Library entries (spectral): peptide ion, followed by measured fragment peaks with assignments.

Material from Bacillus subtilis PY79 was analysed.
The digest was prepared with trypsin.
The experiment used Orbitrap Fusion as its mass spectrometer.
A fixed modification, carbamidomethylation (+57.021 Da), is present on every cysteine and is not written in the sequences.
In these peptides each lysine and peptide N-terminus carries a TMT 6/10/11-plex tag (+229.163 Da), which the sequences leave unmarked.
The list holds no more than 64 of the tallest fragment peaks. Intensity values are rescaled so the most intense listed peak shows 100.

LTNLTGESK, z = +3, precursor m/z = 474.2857
1. 102.055 <5> "immonium E"
2. 110.072 <5>
3. 120.081 <11>
4. 141.066 <3> "TG-18 internal"
5. 152.107 <2>
6. 159.077 <6> "TG internal"
7. 176.160 <4>
8. 187.072 <3> "GE internal"
9. 188.160 <2>
10. 230.171 <40> "whole tag"
11. 248.182 <6>
12. 255.146 <2>
13. 259.274 <77>
14. 278.669 <2>
15. 315.260 <8> "a1"
16. 333.156 <2>
17. 343.255 <18> "b1"
18. 376.277 <31> "y1"
19. 377.738 <2>
20. 386.261 <5>
21. 393.235 <2>
22. 400.277 <4>
23. 416.309 <2> "a2"
24. 426.293 <6> "b2-18"
25. 433.298 <2>
26. 444.303 <23> "b2"
27. 458.283 <7>
28. 461.330 <2>
29. 463.309 <53> "y2"
30. 469.299 <4>
31. 487.309 <13>
32. 489.362 <5>
33. 490.279 <4>
34. 492.303 <5>
35. 514.320 <5>
36. 529.320 <3>
37. 530.352 <13> "a3"
38. 540.336 <9> "b3-18"
39. 548.326 <3>
40. 558.346 <100> "b3"
41. 574.342 <4> "y3-18"
42. 586.341 <3>
43. 592.352 <10> "y3"
44. 626.413 <2>
45. 631.363 <6> "y4-18"
46. 634.378 <3>
47. 643.436 <18> "a4"
48. 649.374 <43> "y4"
49. 671.431 <24> "b4"
50. 676.388 <3>
51. 709.446 <2>
52. 732.412 <2> "y5-18"
53. 737.441 <5>
54. 744.483 <2> "a5"
55. 750.422 <10> "y5"
56. 755.455 <5> "b5-17"
57. 766.468 <2>
58. 772.480 <5> "b5"
59. 783.495 <3>
60. 789.421 <6>
61. 789.512 <11>
62. 818.464 <2>
63. 829.499 <4> "b6"
64. 947.563 <8>
Conf.: secure, 99%

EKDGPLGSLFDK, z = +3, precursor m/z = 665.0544
1. 110.071 <9>
2. 120.081 <20> "immonium F"
3. 132.081 <3>
4. 136.076 <4>
5. 147.092 <3>
6. 159.092 <11>
7. 175.087 <33>
8. 176.160 <5>
9. 187.087 <8>
10. 188.160 <3>
11. 230.170 <33> "whole tag"
12. 248.181 <7>
13. 259.268 <100>
14. 272.176 <4>
15. 306.161 <26>
16. 334.156 <20>
17. 376.276 <33> "y1"
18. 489.361 <17>
19. 491.304 <2> "y2"
20. 522.810 <3>
21. 580.339 <3>
22. 602.446 <10>
23. 638.373 <4> "y3"
24. 674.372 <3>
25. 688.384 <3>
26. 704.453 <3>
27. 730.942 <4>
28. 731.489 <6>
29. 817.429 <4>
30. 831.499 <13> "b3"
31. 860.532 <6>
32. 888.508 <5>
33. 895.512 <3> "y6"
34. 930.511 <3>
35. 946.471 <6>
36. 961.533 <5>
37. 1031.559 <3>
38. 1059.554 <8>
39. 1059.661 <6>
40. 1070.658 <3>
41. 1144.645 <2>
42. 1155.682 <3> "b7"
43. 1162.667 <3> "y9"
44. 1172.639 <7>
45. 1174.690 <3>
46. 1214.705 <3>
47. 1217.787 <24>
48. 1224.689 <3> "b8-18"
49. 1242.714 <3> "b8"
50. 1258.714 <9>
51. 1285.725 <6>
52. 1303.746 <3>
53. 1332.828 <11>
54. 1372.763 <3>
55. 1389.778 <12>
56. 1442.849 <3>
57. 1485.847 <3> "b10-17"
58. 1502.863 <11> "b10"
59. 1529.896 <4>
60. 1547.909 <37>
61. 1642.980 <4>
62. 1660.993 <35>
63. 1836.033 <12>
64. 1993.150 <13> "p"
Conf.: secure, 99%

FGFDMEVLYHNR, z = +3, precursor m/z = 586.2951
1. 102.055 <7> "immonium E"
2. 104.053 <7> "immonium M"
3. 110.072 <11> "immonium H"
4. 120.081 <9> "immonium F"
5. 136.076 <10> "immonium Y"
6. 175.119 <12> "y1"
7. 176.160 <3>
8. 185.165 <3>
9. 201.124 <3>
10. 213.615 <5> "y3(2+)"
11. 214.119 <6>
12. 230.171 <32> "whole tag"
13. 248.182 <10>
14. 252.110 <3> "HN internal"
15. 259.267 <61>
16. 272.136 <4> "y2-17"
17. 289.163 <6> "y2"
18. 301.130 <8> "YH internal"
19. 314.191 <3>
20. 343.255 <3>
21. 359.214 <4>
22. 376.277 <26>
23. 377.240 <5> "b1"
24. 409.196 <7> "y3-17"
25. 414.215 <4> "LYH internal"
26. 426.222 <17> "y3"
27. 434.261 <9> "b2"
28. 458.283 <11>
29. 473.257 <21>
30. 473.330 <8>
31. 475.346 <3>
32. 515.322 <5>
33. 516.300 <4>
34. 553.335 <6> "a3"
35. 556.368 <3>
36. 558.347 <17>
37. 572.260 <5> "y4-17"
38. 572.399 <3>
39. 576.394 <4>
40. 581.330 <12> "b3"
41. 589.286 <38> "y4"
42. 624.374 <4>
43. 625.368 <4>
44. 628.382 <3>
45. 643.391 <3>
46. 645.412 <8>
47. 685.344 <3> "y5-17"
48. 696.358 <100> "b4"
49. 702.370 <39> "y5"
50. 745.441 <8>
51. 784.413 <3> "y6-17"
52. 799.403 <3> "a5"
53. 801.435 <41> "y6"
54. 801.552 <3>
55. 827.398 <30> "b5"
56. 858.525 <5>
57. 889.518 <4>
58. 900.501 <9>
59. 912.466 <4> "y7-18"
60. 928.446 <18> "a6"
61. 930.480 <8> "y7"
62. 956.441 <52> "b6"
63. 1027.513 <3> "a7"
64. 1055.510 <9> "b7"
Conf.: secure, 99%

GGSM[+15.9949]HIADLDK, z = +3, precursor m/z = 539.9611
1. 110.072 <48> "immonium H"
2. 136.076 <3>
3. 176.160 <4>
4. 188.160 <3>
5. 223.156 <3>
6. 230.171 <33> "whole tag"
7. 248.182 <9>
8. 259.273 <100>
9. 303.173 <2>
10. 313.245 <3>
11. 344.215 <2> "b2"
12. 344.679 <5>
13. 376.277 <40> "y1"
14. 403.252 <5> "a3"
15. 413.236 <6> "b3-18"
16. 431.247 <18> "b3"
17. 448.274 <2>
18. 473.331 <2>
19. 476.252 <2>
20. 486.289 <16>
21. 491.304 <15> "y2"
22. 505.335 <2>
23. 514.284 <42> "b4-64"
24. 531.331 <9>
25. 560.272 <4> "b4-18"
26. 572.399 <5>
27. 578.283 <47> "b4"
28. 604.389 <21> "y3"
29. 607.354 <2>
30. 621.332 <2>
31. 623.348 <35>
32. 651.344 <38> "b5-64"
33. 687.347 <44> "a5"
34. 702.457 <6>
35. 715.342 <31> "b5"
36. 719.416 <22> "y4"
37. 736.432 <9>
38. 759.477 <2>
39. 764.426 <4> "b6-64"
40. 790.453 <46> "y5"
41. 800.438 <13>
42. 828.427 <2> "b6"
43. 835.460 <3> "b7-64"
44. 859.542 <3>
45. 870.512 <2>
46. 885.515 <2>
47. 887.538 <9>
48. 903.535 <11> "y6"
49. 921.550 <5>
50. 950.486 <6>
51. 973.580 <2>
52. 1001.616 <2>
53. 1007.664 <3>
54. 1014.491 <2> "b8"
55. 1015.638 <2>
56. 1079.674 <38>
57. 1084.654 <2>
58. 1112.649 <6>
59. 1301.734 <7>
60. 1304.729 <2>
61. 1359.843 <3>
62. 1395.837 <8>
63. 1459.862 <18>
64. 1553.964 <9>
Conf.: secure, 99%

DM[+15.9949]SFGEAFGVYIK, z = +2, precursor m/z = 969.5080
1. 120.081 <3> "immonium F"
2. 136.076 <4> "immonium Y"
3. 176.160 <4>
4. 178.234 <1>
5. 188.160 <4>
6. 230.171 <23> "whole tag"
7. 248.181 <3>
8. 259.267 <100>
9. 273.213 <7>
10. 299.193 <2>
11. 317.203 <14> "a1"
12. 320.161 <2> "GVY internal"
13. 345.198 <17> "b1"
14. 376.277 <23> "y1"
15. 400.241 <3>
16. 428.236 <4> "b2-64"
17. 433.298 <2>
18. 435.293 <1>
19. 461.257 <3>
20. 487.273 <4>
21. 489.361 <11> "y2"
22. 492.233 <2> "b2"
23. 515.268 <7> "b3-64"
24. 551.272 <2> "a3"
25. 579.266 <1> "b3"
26. 608.326 <3>
27. 634.342 <6>
28. 652.425 <15> "y3"
29. 662.336 <5> "b4-64"
30. 719.358 <7> "b5-64"
31. 726.335 <1> "b4"
32. 751.493 <3> "y4"
33. 784.372 <1>
34. 808.515 <8> "y5"
35. 820.406 <8>
36. 841.396 <2>
37. 848.401 <20> "b6-64"
38. 891.443 <2>
39. 912.399 <3> "b6"
40. 919.438 <15> "b7-64"
41. 926.538 <3>
42. 952.516 <2>
43. 955.583 <7> "y6"
44. 976.462 <1>
45. 983.436 <3> "b7"
46. 989.584 <1>
47. 1004.458 <1>
48. 1026.620 <6> "y7"
49. 1038.511 <4>
50. 1066.506 <8> "b8-64"
51. 1123.528 <17> "b9-64"
52. 1137.652 <1> "y8-18"
53. 1155.661 <1> "y8"
54. 1187.525 <3> "b9"
55. 1194.600 <5>
56. 1212.684 <4> "y9"
57. 1222.596 <9> "b10-64"
58. 1357.670 <1>
59. 1359.752 <4> "y10"
60. 1385.658 <4> "b11-64"
61. 1446.782 <2> "y11"
62. 1454.754 <1>
63. 1715.880 <4>
64. 1873.011 <24>
Conf.: secure, 99%

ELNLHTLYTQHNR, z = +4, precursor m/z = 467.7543
1. 101.071 <6> "immonium Q"
2. 110.071 <100> "immonium H"
3. 136.076 <39> "immonium Y"
4. 175.119 <19> "y1"
5. 176.160 <7>
6. 187.144 <24> "TL-28 internal"
7. 215.139 <6> "TL internal"
8. 221.104 <9> "HT-18 internal"
9. 230.170 <39> "whole tag"
10. 239.114 <9> "HT internal"
11. 248.181 <40>
12. 249.099 <7>
13. 252.109 <5> "HN internal"
14. 259.268 <90>
15. 272.136 <12> "y2-17"
16. 289.162 <27> "y2"
17. 331.218 <8> "a1"
18. 339.235 <7>
19. 359.214 <30> "b1"
20. 367.230 <26>
21. 376.277 <21>
22. 426.222 <50> "y3"
23. 426.790 <8>
24. 433.298 <5>
25. 444.303 <7> "a2"
26. 450.166 <6>
27. 472.298 <33> "b2"
28. 475.345 <7>
29. 478.287 <12>
30. 489.324 <5>
31. 537.255 <22> "y4-17"
32. 554.281 <16> "y4"
33. 558.346 <15> "a3"
34. 586.341 <94> "b3"
35. 594.276 <5>
36. 638.303 <5> "y5-17"
37. 655.329 <26> "y5"
38. 671.431 <22> "a4"
39. 674.409 <12>
40. 692.384 <7>
41. 694.447 <5>
42. 699.426 <65> "b4"
43. 722.344 <5>
44. 777.476 <9>
45. 791.462 <8>
46. 801.369 <8> "y6-17"
47. 807.550 <5>
48. 808.492 <19> "a5"
49. 817.382 <14>
50. 818.393 <28> "y6"
51. 836.484 <38> "b5"
52. 891.526 <15>
53. 893.507 <22>
54. 919.522 <63> "b6-18"
55. 931.477 <9> "y7"
56. 937.538 <51> "b6"
57. 985.539 <7>
58. 1004.611 <49>
59. 1032.525 <9> "y8"
60. 1032.606 <15> "b7-18"
61. 1042.511 <5>
62. 1049.543 <7>
63. 1050.604 <7>
64. 1278.706 <6>
Conf.: secure, 99%